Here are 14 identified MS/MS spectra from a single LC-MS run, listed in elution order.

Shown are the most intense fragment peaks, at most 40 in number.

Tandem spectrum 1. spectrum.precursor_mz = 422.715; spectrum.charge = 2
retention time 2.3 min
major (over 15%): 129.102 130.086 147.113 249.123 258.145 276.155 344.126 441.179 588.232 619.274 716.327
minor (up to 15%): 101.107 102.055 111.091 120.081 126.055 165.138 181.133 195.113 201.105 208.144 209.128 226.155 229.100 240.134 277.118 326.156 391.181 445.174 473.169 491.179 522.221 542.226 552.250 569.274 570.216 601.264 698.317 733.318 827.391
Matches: {"KPPMDEK": 0.99}
Modified residues: none
Explained intensity: 84%
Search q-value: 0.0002
Assigned peaks: 101.11 (a1); 102.06 (imm E); 129.10 (y1-H2O); 130.09 (y1-NH3); 147.11 (y1); 195.11 (PP internal); 201.11 (PM-CO internal); 208.14 (b2-H2O); 209.13 (b2-NH3); 226.16 (b2); 229.10 (PM internal); 258.15 (y2-H2O); 276.16 (y2); 344.13 (PMD internal); 391.18 (y3); 441.18 (PPMD internal); 473.17 (PMDE internal); 522.22 (y4); 552.25 (b5-NH3); 569.27 (b5); 601.26 (y5-H2O); 619.27 (y5); 698.32 (b6); 716.33 (y6)

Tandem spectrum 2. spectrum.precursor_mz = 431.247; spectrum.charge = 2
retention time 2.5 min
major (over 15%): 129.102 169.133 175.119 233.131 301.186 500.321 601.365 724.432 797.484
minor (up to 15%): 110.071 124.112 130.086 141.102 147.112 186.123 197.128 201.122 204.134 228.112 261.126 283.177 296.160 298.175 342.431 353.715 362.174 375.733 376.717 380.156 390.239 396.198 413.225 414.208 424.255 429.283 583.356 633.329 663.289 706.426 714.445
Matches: {"M(+15.99)ITAKPGK": 0.99}
Modified residues: oxidation on M1
Explained intensity: 62%
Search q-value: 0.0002
Assigned peaks: 129.10 (y1-H2O); 130.09 (y1-NH3); 147.11 (y1); 186.12 (y2-H2O); 197.13 (b2-CH4SO); 204.13 (y2); 233.13 (a2); 261.13 (b2); 283.18 (y3-H2O); 298.18 (b3-CH4SO); 301.19 (y3); 362.17 (b3); 429.28 (y4); 500.32 (y5); 583.36 (y6-H2O); 601.37 (y6); 714.45 (y7)

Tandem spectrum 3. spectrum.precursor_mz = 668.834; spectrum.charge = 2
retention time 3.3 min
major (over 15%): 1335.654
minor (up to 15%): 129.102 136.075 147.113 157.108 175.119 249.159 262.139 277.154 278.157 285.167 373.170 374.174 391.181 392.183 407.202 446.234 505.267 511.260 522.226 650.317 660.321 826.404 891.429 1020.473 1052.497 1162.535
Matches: {"RQPEPPADEAAR": 0.90}
Modified residues: none
Explained intensity: 13%
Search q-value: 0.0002
Assigned peaks: 157.11 (y1-H2O); 175.12 (y1); 285.17 (b2); 446.23 (y4); 511.26 (b4); 660.32 (parent-NH3++); 826.40 (y8); 891.43 (b8); 1020.47 (b9); 1052.50 (y10); 1162.54 (b11)

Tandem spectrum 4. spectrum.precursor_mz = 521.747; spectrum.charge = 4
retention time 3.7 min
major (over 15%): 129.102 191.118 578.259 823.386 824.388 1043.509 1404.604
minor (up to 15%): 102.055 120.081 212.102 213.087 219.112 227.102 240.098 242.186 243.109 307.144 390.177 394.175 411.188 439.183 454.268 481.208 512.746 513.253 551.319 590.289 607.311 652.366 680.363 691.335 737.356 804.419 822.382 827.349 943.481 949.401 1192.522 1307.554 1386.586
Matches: {"LKPDPEPDDKNQEPSSC(+57.02)K": 0.99}
Modified residues: carbamidomethylation on C17
Explained intensity: 37%
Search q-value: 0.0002
Assigned peaks: 102.06 (imm E); 129.10 (y1-H2O); 242.19 (b2); 307.14 (y2); 394.18 (y3); 439.18 (PDPE internal); 454.27 (b4); 481.21 (y4); 551.32 (b5); 578.26 (y5); 652.37 (a6); 680.36 (b6); 949.40 (y8); 1192.52 (y10); 1307.55 (y11); 1386.59 (y12-H2O); 1404.60 (y12)

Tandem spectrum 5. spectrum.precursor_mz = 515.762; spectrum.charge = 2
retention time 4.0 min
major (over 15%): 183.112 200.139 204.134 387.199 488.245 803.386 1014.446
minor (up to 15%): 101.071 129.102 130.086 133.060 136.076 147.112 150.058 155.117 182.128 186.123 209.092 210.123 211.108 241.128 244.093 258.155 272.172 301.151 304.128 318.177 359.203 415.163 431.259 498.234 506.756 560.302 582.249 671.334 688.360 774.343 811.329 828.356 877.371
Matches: {"QVDQELNGK": 0.99}
Modified residues: none
Explained intensity: 39%
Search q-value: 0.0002
Assigned peaks: 101.07 (a1); 129.10 (y1-H2O); 130.09 (y1-NH3); 147.11 (y1); 186.12 (y2-H2O); 200.14 (a2); 204.13 (y2); 210.12 (b2-H2O); 211.11 (b2-NH3); 301.15 (y3-NH3); 318.18 (y3); 431.26 (y4); 506.76 (parent-H2O++); 560.30 (y5); 582.25 (b5-H2O); 671.33 (y6-NH3); 688.36 (y6); 803.39 (y7)

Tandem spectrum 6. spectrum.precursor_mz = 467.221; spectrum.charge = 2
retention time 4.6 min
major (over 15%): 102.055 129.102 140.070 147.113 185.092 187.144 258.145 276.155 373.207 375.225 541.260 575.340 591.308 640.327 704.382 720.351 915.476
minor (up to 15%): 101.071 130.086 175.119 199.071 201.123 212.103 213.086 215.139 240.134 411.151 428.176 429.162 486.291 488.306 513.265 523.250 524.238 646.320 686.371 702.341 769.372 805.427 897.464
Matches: {"ESAC(+57.02)LPEK": 0.99}
Modified residues: carbamidomethylation on C4
Explained intensity: 25%
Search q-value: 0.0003
Assigned peaks: 102.06 (a1); 129.10 (y1-H2O); 130.09 (y1-NH3); 147.11 (y1); 199.07 (b2-H2O); 258.15 (y2-H2O); 276.16 (y2); 373.21 (y3); 486.29 (y4); 646.32 (y5)

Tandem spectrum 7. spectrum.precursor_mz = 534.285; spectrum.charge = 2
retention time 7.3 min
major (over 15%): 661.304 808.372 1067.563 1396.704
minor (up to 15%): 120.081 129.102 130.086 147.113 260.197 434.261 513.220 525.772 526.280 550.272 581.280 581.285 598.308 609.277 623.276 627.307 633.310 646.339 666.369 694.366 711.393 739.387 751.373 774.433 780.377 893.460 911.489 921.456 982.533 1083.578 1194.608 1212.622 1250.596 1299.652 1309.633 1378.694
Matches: {"RDFNQFIK": 0.90}
Modified residues: none
Explained intensity: 62%
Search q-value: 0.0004
Assigned peaks: 120.08 (imm F); 129.10 (y1-H2O); 130.09 (y1-NH3); 147.11 (y1); 260.20 (y2); 525.77 (parent-NH3++); 633.31 (a5); 661.30 (b5); 780.38 (a6); 808.37 (b6); 893.46 (a7); 921.46 (b7); 1067.56 (parent)

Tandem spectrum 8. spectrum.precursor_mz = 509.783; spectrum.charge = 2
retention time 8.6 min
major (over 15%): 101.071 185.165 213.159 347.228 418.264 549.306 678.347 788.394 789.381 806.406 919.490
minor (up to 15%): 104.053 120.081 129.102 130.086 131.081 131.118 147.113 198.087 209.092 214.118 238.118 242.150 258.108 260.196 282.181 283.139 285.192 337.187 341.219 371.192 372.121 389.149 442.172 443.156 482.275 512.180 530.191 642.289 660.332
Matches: {"VLQEMASLK": 0.99}
Modified residues: none
Explained intensity: 84%
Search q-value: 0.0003
Assigned peaks: 101.07 (imm Q); 104.05 (imm M); 129.10 (y1-H2O); 130.09 (y1-NH3); 147.11 (y1); 185.17 (a2); 213.16 (b2); 242.15 (LQ internal); 258.11 (QE internal); 260.20 (y2); 341.22 (b3); 347.23 (y3); 371.19 (LQE internal); 389.15 (QEM internal); 418.26 (y4); 549.31 (y5); 660.33 (y6-H2O); 678.35 (y6); 788.39 (y7-H2O); 789.38 (y7-NH3); 806.41 (y7); 919.49 (y8)

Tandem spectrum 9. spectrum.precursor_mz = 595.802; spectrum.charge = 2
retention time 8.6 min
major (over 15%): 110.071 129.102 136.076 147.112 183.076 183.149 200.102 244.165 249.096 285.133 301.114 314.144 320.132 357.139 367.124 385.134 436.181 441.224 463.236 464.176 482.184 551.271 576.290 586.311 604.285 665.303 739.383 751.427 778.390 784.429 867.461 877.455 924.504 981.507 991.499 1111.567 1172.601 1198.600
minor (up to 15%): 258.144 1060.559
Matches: {"AQNVINC(+57.02)FPK": 0.99}
Modified residues: carbamidomethylation on C7
Explained intensity: 26%
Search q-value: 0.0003
Assigned peaks: 129.10 (y1-H2O); 147.11 (y1); 183.08 (b2-NH3); 200.10 (b2); 244.17 (y2); 314.14 (b3); 665.30 (y5); 778.39 (y6); 877.46 (y7); 991.50 (y8)

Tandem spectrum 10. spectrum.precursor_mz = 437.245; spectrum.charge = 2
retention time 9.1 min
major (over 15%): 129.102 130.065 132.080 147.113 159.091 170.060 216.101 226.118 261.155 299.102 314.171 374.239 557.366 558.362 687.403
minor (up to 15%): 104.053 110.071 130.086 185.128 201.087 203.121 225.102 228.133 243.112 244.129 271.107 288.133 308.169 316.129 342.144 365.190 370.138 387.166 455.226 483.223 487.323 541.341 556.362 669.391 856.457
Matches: {"WEALLNK": 0.99}
Modified residues: none
Explained intensity: 54%
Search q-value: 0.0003
Assigned peaks: 129.10 (y1-H2O); 130.09 (y1-NH3); 147.11 (y1); 159.09 (imm W); 185.13 (AL internal); 201.09 (EA internal); 228.13 (LN internal); 244.13 (y2-NH3); 261.16 (y2); 288.13 (a2); 314.17 (EAL internal); 316.13 (b2); 374.24 (y3); 387.17 (b3); 487.32 (y4); 558.36 (y5); 669.39 (y6-H2O); 687.40 (y6)

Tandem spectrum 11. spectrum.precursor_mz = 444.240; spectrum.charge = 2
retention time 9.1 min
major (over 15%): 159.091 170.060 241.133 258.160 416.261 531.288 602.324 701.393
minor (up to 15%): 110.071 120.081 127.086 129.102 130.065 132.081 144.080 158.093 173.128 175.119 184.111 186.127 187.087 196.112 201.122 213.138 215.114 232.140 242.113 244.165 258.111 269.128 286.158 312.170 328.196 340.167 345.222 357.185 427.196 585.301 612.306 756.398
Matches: {"WVADALGR": 0.99}
Modified residues: none
Explained intensity: 67%
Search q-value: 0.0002
Assigned peaks: 158.09 (y1-NH3); 159.09 (imm W); 175.12 (y1); 215.11 (y2-NH3); 232.14 (y2); 258.16 (a2); 286.16 (b2); 328.20 (y3-NH3); 345.22 (y3); 416.26 (y4); 531.29 (y5); 585.30 (y6-NH3); 602.32 (y6); 701.39 (y7)

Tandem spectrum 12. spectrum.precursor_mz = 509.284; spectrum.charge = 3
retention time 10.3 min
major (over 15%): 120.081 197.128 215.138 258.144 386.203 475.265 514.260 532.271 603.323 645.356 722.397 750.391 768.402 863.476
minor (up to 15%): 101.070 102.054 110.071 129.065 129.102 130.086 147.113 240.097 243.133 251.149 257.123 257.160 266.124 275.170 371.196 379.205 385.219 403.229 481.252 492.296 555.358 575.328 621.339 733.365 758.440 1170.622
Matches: {"EIIHQFILEQQK": 0.99}
Modified residues: none
Explained intensity: 86%
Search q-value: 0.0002
Assigned peaks: 101.07 (imm Q); 102.05 (a1); 110.07 (imm H); 120.08 (imm F); 129.10 (y1-H2O); 130.09 (y1-NH3); 147.11 (y1); 215.14 (a2); 243.13 (b2); 251.15 (IH internal); 257.12 (QQ internal); 257.16 (y2-H2O); 258.14 (y2-NH3); 266.12 (HQ internal); 275.17 (y2); 379.21 (IHQ internal); 385.22 (y3-H2O); 386.20 (y3-NH3); 403.23 (y3); 475.27 (b4-H2O); 514.26 (y4-H2O); 532.27 (y4); 603.32 (b5-H2O); 621.34 (b5); 645.36 (y5); 750.39 (b6-H2O); 758.44 (y6); 768.40 (b6); 863.48 (b7-H2O); 1170.62 (y9)

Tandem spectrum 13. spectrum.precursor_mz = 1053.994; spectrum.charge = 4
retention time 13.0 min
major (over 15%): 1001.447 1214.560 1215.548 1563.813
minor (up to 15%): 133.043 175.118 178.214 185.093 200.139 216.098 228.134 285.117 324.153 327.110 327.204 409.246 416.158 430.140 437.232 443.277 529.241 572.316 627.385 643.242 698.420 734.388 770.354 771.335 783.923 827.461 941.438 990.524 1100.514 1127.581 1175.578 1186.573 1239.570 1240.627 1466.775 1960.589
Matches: {"NSTIRPGC(+57.02)DVNPSC(+57.02)ALC(+57.02)GSGSINTMPPEIHYEAPLLER": 0.90}
Modified residues: carbamidomethylation on C8, carbamidomethylation on C14 and carbamidomethylation on C17
Explained intensity: 76%
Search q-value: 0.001
Assigned peaks: 133.04 (imm C(cam)); 175.12 (y1); 185.09 (PS internal); 200.14 (IN-CO internal); 216.10 (NT internal); 228.13 (IN internal); 285.12 (b3-H2O); 324.15 (PPE internal); 416.16 (PSC(+57.02)A internal); 430.14 (PGC(+57.02)D internal); 529.24 (PSC(+57.02)AL internal); 572.32 (b5); 627.39 (y5); 698.42 (y6); 771.34 (b14-NH3++); 827.46 (y7); 990.52 (y8); 1001.45 (b9); 1100.51 (b10); 1127.58 (y9); 1214.56 (b11); 1466.78 (y12); 1563.81 (y13)

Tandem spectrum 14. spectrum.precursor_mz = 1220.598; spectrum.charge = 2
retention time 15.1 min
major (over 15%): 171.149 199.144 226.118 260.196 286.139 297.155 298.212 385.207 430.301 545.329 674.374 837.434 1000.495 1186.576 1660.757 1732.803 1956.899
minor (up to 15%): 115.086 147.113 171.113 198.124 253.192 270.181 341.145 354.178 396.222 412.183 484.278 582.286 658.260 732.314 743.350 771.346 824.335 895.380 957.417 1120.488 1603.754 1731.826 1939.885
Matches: {"VVVADPQAGGSC(+57.02)IWYYEDGLLK": 0.99}
Modified residues: carbamidomethylation on C12
Explained intensity: 79%
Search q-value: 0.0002
Assigned peaks: 147.11 (y1); 171.11 (VA internal); 171.15 (a2); 198.12 (PQ-CO internal); 199.14 (b2); 226.12 (PQ internal); 260.20 (y2); 270.18 (VVA internal); 286.14 (VAD internal); 297.16 (PQA internal); 298.21 (b3); 341.15 (DPQ internal); 354.18 (PQAG internal); 385.21 (VVAD internal); 412.18 (ADPQ internal); 430.30 (y4); 484.28 (b5); 545.33 (y5); 674.37 (y6); 1000.50 (y8); 1186.58 (y9); 1603.75 (b15); 1660.76 (y14); 1939.89 (y17-NH3); 1956.90 (y17)

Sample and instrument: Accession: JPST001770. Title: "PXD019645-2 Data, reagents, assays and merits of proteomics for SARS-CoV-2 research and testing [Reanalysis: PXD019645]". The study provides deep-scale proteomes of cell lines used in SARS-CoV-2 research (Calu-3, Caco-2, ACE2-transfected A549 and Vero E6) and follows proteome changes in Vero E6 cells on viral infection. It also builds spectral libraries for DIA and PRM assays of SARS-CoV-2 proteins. Peptides were generated by digestion with trypsin. Acquisition was done on Orbitrap Fusion Lumos.